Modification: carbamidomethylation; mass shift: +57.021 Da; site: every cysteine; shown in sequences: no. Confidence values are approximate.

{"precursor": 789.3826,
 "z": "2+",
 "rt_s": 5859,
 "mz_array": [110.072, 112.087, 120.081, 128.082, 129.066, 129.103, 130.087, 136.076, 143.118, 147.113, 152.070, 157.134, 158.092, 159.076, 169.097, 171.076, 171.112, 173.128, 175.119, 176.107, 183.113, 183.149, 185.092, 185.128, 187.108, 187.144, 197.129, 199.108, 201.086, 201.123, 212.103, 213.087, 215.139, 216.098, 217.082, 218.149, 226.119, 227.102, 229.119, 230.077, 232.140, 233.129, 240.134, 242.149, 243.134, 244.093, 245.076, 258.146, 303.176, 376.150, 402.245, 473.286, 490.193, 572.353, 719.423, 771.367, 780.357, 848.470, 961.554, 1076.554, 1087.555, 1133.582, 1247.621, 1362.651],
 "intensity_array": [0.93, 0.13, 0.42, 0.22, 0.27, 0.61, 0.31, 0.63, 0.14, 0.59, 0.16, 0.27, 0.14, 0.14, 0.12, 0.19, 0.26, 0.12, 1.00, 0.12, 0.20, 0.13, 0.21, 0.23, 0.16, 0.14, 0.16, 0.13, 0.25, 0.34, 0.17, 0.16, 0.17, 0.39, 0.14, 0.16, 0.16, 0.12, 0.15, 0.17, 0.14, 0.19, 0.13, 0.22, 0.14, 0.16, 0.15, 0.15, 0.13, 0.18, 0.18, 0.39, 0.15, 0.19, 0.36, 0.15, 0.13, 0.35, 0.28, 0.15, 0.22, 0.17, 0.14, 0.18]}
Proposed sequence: TNDNGDLEFVAVQR
How sure: almost certain
Mods: none
Chemical formula: C66H104N20O25
Error: +1.6 ppm
Explained intensity: 30%
Bonds covered: 12 of 13
Protein match: Putative nudix hydrolase 6 (ndx-6, Q09297)
Taxon: Caenorhabditis elegans
Neutral mass: 1576.751 Da
Peak identities:
175.119	y1
303.176	y2
402.245	y3
473.286	y4
572.353	y5
719.423	y6
848.470	y7
961.554	y8
1076.554	y9
1133.582	y10
1247.621	y11
1362.651	y12
216.098	b2
158.092	y1-NH3
112.087	imm R-NH3
120.081	imm F

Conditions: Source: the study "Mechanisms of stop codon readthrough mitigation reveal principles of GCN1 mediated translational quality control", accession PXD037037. The study covers Caenorhabditis elegans and Homo sapiens. Enzyme: trypsin. For these measurements the instrument was Q Exactive HF and fragmentation was done by HCD.